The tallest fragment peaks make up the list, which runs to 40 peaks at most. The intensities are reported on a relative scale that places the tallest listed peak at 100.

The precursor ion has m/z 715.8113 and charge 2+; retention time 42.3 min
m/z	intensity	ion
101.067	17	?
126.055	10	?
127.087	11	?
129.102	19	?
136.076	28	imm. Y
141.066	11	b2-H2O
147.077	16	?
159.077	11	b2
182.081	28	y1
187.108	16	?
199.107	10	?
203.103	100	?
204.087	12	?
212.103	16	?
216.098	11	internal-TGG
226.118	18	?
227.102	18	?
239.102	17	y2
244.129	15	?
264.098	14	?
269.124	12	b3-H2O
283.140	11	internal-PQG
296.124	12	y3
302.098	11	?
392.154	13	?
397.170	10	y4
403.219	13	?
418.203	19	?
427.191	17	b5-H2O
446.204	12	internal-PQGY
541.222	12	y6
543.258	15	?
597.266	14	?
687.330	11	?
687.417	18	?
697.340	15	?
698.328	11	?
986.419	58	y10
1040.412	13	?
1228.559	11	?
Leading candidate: GTQSAPQGYGSTGGY
Confidence: 0.99
Modifications: none
Formula: C60H87N17O24
Explained intensity: 36%
Backbone bonds with an ion: 7 of 14
Observed mass: 1429.608 Da
Order not shown by the fragments: G1-T2, Q3-A5, P6-Y9, G10-S11

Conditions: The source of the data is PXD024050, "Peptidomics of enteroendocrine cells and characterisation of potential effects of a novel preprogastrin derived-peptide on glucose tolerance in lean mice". The sample material stems from Mus musculus. Prep note: protease digestion skipped. Measurements were performed with Q Exactive as the instrument.